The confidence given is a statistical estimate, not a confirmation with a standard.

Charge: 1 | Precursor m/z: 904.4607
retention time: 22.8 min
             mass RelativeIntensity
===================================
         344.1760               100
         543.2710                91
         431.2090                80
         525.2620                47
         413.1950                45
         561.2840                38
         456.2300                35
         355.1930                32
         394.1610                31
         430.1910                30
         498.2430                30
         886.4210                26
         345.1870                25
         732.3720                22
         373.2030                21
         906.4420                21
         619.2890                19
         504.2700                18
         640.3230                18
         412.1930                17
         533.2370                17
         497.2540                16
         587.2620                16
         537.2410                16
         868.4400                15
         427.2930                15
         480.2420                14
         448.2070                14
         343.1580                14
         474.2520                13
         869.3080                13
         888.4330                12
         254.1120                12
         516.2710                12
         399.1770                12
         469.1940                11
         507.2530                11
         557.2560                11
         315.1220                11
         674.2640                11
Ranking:
1. TAISTSPDL | 99%
Mods: none | Calculated mass: 903.4549 Da | Mass error: -1.7 ppm | Matched intensity: 47% | Cleavages seen: 5 of 8 | Taxon: Homo sapiens | Precursor neutral mass: 903.453 Da | Order taken from the database: T1-A2, P7-L9
Identified fragments: 344.1760 = y3+, 355.1930 = b4-H2O+, 373.2030 = b4+, 413.1950 = y4-H2O+, 431.2090 = y4+, 474.2520 = b5+, 543.2710 = b6-H2O+, 561.2840 = b6+, 619.2890 = y6+, 640.3230 = b7-H2O+, 732.3720 = y7+

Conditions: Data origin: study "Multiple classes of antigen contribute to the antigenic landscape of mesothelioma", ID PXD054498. Biological source: Homo sapiens. The sample: material: pleural effusion cells; clinical group: epithelioid malignant pleural mesothelioma; extract: HLA class I peptides (W6/32 immunoprecipitation). Prep note: protease digestion skipped. Instrument = Bruker Daltonics timsTOF series.